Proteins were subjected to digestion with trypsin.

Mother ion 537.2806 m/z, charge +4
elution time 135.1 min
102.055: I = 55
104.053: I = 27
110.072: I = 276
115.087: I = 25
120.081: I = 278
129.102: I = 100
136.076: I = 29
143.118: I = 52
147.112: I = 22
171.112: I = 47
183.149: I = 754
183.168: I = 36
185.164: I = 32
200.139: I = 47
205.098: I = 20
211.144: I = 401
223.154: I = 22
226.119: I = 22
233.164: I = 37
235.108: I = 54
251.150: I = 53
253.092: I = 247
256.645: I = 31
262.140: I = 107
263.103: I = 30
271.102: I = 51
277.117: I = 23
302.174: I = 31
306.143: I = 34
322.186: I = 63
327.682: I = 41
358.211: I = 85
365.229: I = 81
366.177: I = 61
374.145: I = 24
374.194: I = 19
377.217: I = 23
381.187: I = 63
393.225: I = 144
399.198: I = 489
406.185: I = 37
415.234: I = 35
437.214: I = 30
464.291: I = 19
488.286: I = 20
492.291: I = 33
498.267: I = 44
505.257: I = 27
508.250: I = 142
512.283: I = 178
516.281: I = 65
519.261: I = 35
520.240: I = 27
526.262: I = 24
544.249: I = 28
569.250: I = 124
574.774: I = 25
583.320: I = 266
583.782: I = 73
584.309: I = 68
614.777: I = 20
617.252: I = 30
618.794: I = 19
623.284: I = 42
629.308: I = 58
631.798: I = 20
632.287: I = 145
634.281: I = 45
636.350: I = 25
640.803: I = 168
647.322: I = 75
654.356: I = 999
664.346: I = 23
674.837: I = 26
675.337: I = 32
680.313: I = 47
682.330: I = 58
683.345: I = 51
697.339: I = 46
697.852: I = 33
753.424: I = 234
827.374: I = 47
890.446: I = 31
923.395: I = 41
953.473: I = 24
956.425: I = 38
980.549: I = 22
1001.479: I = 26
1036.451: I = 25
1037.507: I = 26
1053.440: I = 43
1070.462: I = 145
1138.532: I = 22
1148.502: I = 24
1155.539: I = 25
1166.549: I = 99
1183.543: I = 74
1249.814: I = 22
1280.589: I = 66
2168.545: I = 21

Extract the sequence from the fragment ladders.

Precursor m/z 537.2806, charge 4+, neutral mass 2145.093 Da.

Reading from the C-terminal end, the y series starts at water plus a proton (19.018):
y1 147.112: +128.094 = K
y2 262.140: +115.028 = D
y3 399.198: +137.058 = H
y4 512.283: +113.085 = L/I
y5 583.320: +71.037 = A
y6 654.356: +71.036 = A
y7 753.424: +99.068 = V
y9 980.549: +227.125 = a gap (could be A + R, or L/I + N, or Q + V, in either order)
Beyond the last y ion, up to the whole peptide (MH+): 1165.55 = a gap that this step does not resolve

From the N-terminus, the b series, with one proton (1.007) as its origin:
b2 211.144: +210.137 = a gap (could be L/I + P, in either order)
b3 358.211: +147.067 = F
b4 415.234: +57.023 = G
b5 516.281: +101.047 = T
b6 647.322: +131.041 = M
b8 890.446: +243.124 = a gap (could be D + K, or R + S, in either order)
b9 1037.507: +147.061 = F
b10 1166.549: +129.042 = E
b11 1280.589: +114.040 = N

Joining the ladders at b 1280.589 and y 753.424: 113.09 = L/I

Sequence with mass gaps: <210.137>FGTM<243.124>FENLVAALHDK. Leu and Ile weigh the same, so both are written L.

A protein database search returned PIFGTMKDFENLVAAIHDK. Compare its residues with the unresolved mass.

210.137: PI, 210.137 by calculation
243.124: KD, 243.122 by calculation
Total: 2145.093 Da calculated, 2145.093 Da from the precursor.

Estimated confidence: very high, 99%
What each peak is:
Imm-E: 102.055
Imm-M: 104.053
Imm-H: 110.072
Imm-F: 120.081
y1-18: 129.102
int(VA-28): 143.118
y1: 147.112
int(VA): 171.112
a2: 183.149
int(FG): 205.098
b2: 211.144
int(IH-28): 223.154
int(DF-28): 235.108
int(IH): 251.150
int(HD): 253.092
y4^2: 256.645
y2: 262.140
int(DF): 263.103
int(FE): 277.117
int(FGT): 306.143
int(AIH): 322.186
y6^2: 327.682
b3: 358.211
int(IHD): 366.177
y7^2: 377.217
y3-18: 381.187
int(AAIH): 393.225
y3: 399.198
b4: 415.234
b8-17^2: 437.214
a5: 488.286
b5-18: 498.267
y4: 512.283
b5: 516.281
b9^2: 519.261
int(KDFE): 520.240
b10-18^2: 574.774
y5: 583.320
b10^2: 583.782
b6-18: 629.308
b11-18^2: 631.798
b11-17^2: 632.287
y6-18: 636.350
b11^2: 640.803
b6: 647.322
y6: 654.356
b12^2: 697.339
y7: 753.424
b8: 890.446
y9: 980.549
b9: 1037.507
b10: 1166.549
b11: 1280.589